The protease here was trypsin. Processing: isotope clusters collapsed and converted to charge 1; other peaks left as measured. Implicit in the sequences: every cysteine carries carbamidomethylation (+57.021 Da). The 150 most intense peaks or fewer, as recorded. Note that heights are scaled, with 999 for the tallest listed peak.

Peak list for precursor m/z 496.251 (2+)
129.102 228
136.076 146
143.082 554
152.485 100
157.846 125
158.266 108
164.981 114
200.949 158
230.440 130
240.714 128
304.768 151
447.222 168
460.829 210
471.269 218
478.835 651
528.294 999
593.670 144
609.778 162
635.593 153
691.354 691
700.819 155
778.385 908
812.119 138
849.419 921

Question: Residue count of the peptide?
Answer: Peptide length = 10 residues.

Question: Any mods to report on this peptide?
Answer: No, none.

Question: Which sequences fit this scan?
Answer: AAASYGQAPR (prob. 99%)

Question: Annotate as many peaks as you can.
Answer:
  471.27 y4
  528.29 y5
  691.35 y6
  778.39 y7
  849.42 y8
  143.08 b2
  136.08 Imm-Y

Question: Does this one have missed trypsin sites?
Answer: It has none.